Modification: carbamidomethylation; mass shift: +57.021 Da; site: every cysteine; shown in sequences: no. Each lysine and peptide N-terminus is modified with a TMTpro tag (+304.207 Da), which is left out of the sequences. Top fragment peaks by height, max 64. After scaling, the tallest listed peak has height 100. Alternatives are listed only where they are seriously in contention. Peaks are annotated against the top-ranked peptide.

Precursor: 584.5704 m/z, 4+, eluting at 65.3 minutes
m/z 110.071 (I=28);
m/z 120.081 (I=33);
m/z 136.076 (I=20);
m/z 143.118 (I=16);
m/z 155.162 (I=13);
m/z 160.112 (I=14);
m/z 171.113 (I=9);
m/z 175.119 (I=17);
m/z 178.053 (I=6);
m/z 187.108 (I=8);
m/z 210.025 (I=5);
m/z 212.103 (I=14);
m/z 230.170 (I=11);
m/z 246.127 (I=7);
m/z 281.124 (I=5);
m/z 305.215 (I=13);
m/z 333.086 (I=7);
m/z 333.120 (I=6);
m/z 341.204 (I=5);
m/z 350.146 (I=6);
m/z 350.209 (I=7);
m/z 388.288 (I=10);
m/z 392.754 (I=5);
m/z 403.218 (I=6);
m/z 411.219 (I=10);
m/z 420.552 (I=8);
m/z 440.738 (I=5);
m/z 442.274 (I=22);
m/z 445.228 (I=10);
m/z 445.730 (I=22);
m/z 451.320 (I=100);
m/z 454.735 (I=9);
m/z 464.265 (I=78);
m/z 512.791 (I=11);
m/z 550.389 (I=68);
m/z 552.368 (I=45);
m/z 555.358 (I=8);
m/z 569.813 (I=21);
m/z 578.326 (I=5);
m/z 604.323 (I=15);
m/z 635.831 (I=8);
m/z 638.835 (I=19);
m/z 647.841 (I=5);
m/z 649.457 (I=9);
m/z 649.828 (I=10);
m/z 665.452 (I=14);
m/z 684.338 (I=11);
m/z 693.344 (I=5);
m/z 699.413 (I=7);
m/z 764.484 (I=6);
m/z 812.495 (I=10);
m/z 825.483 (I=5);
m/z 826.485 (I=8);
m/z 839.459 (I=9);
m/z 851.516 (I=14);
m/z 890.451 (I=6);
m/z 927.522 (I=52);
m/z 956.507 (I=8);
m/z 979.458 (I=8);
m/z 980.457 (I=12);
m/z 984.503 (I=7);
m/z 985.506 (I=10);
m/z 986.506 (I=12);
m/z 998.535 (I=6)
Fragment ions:
- y1, 451.32
- y2, 550.39
- y3, 649.46
- y4, 764.48
- y5, 851.52
- b1, 442.27
- b2, 555.36
- b4, 699.41
- b4^2, 350.21
- b5, 812.50
- b6, 927.52
- b6^2, 464.27
- b7^2, 512.79
- b8^2, 569.81
- b9^2, 649.83
- b10^2, 693.34
- y9-NH3^2, 647.84
- b4-H2O^2, 341.20
- b10-H2O^2, 684.34
- internal IG-CO, 143.12
- internal IG, 171.11
- internal SV, 187.11
- internal PN, 212.10
- Imm-H, 110.07
- tag ion, 305.22
Match: HIGSIDPNCSVSDVVK
Match confidence: firm, 99%
PTMs: only the fixed ones | Formula: C88[13C]14H169N23[15N]4O32S | Calculated mass: 2334.2499 Da | Precursor mass error: +1.1 ppm | Matched intensity: 55% | Cleavages seen: 14 of 15 | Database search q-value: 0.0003 | Taxon: Mus musculus | Stretches of unproven order: G3-S4

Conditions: The study's record names Acyrthosiphon pisum and Mus musculus. The proteins had been digested by trypsin. Peptides were fragmented with HCD.